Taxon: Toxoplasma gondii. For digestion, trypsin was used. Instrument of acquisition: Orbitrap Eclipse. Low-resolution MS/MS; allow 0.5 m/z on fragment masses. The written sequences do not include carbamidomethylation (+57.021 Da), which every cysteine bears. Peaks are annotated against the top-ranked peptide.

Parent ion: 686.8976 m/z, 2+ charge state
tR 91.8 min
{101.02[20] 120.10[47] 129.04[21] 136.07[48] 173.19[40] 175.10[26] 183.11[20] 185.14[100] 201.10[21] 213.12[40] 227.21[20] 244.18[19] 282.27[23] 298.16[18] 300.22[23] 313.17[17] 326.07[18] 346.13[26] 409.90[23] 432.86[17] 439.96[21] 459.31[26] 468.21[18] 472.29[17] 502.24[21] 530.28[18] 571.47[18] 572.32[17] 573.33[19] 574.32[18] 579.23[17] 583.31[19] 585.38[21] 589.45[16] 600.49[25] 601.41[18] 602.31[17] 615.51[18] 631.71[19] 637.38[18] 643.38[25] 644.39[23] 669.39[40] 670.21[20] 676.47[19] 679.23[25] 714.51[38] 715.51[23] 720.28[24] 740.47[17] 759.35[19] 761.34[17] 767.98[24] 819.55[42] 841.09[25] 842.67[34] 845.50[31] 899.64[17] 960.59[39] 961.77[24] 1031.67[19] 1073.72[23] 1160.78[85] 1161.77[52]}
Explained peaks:
  185.14 a2+
  1160.78 y12+
  1161.77 y12+ M+1
  213.12 b2+
  960.59 y10+
  714.51 y8+
  845.50 y9+
  346.13 y4+
  459.31 y5+
  643.38 y7+
  961.77 y10+ M+1
  282.27 b3-H2O+
  1073.72 y11+
  300.22 b3+
  201.10 y2-NH3+
  637.38 y13++
Candidates, best first:
  VISLDMAALIAGAK | 0.99
Mods: none; Formula: C61H109N15O18S; Explained intensity: 35%; Backbone bonds with an ion: 9 of 13; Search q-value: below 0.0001; Source protein: ClpB, putative (TGME49_275690, S8FDW1); Measured neutral mass: 1371.781 Da